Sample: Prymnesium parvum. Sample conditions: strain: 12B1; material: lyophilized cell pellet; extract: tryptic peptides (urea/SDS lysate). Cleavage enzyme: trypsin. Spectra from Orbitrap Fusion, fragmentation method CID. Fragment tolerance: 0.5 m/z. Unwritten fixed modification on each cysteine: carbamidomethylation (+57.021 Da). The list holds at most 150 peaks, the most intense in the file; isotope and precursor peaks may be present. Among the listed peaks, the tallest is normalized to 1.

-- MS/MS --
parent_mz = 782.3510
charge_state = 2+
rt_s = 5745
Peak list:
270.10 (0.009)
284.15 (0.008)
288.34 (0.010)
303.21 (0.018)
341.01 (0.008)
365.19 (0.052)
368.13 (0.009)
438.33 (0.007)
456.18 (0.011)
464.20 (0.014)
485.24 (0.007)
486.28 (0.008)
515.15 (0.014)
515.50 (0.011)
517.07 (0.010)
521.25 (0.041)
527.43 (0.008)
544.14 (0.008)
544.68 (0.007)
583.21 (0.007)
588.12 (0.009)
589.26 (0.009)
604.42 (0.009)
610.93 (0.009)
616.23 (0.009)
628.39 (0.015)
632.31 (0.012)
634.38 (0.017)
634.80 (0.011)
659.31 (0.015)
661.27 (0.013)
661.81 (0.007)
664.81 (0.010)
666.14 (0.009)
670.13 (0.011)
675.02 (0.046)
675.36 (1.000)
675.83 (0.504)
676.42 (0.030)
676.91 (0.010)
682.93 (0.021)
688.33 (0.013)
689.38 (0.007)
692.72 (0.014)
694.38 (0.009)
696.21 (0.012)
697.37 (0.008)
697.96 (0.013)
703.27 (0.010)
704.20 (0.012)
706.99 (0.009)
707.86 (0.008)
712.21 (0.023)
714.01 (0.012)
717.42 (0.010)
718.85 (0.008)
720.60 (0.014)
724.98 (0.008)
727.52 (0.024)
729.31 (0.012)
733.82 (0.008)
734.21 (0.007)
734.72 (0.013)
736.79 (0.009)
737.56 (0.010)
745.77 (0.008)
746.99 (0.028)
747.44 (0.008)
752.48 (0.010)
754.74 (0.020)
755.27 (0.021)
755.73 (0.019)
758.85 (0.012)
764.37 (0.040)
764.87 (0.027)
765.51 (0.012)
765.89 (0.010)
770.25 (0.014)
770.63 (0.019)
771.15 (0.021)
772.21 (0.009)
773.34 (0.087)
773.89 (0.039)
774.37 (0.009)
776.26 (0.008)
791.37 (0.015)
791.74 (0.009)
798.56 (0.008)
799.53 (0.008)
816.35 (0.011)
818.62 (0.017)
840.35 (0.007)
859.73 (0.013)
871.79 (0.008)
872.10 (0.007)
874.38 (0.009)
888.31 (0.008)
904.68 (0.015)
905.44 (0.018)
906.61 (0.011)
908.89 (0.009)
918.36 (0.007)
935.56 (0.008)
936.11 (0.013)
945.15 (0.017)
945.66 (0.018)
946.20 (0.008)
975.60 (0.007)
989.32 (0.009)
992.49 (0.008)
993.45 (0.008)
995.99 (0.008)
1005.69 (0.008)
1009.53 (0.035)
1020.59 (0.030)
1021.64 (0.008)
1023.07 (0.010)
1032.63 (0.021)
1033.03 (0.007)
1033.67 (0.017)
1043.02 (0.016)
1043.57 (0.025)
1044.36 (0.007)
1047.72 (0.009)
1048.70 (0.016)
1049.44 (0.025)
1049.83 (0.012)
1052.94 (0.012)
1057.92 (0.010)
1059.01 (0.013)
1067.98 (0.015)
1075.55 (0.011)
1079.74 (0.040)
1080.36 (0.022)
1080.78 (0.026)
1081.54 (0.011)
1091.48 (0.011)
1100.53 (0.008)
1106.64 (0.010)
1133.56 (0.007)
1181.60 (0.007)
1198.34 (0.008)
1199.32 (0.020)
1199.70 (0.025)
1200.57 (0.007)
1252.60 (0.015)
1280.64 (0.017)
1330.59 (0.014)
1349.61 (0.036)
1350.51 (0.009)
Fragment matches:
365.19 → y3 +MSK
521.25 → y5 +GV
1009.53 → y9
1080.36 → y10 +A
1349.61 → y13 +PGD
675.36 → y13^2
1043.57 → b10
1199.70 → b12 +GV
773.34 → precursor-18^2
1200.57 → b12 13C
1350.51 → y13 13C
Peptide call: DVPGDADEMLGVMSK
Match confidence: confident, 99%
Molecular formula: C64H106N16O25S2
Calculated mass: 1562.6956 Da
Precursor error: -5.2 ppm
Explained intensity: 37%
From protein: Translation initiation factor IF-3 (AB1Y20_004450, A0AB34J0A8)
Residues: 95-109
Protein's organism: Prymnesium parvum
Residues whose order the peaks leave open: D1-V2, P3-D5, D7-L10, G11-V12, M13-K15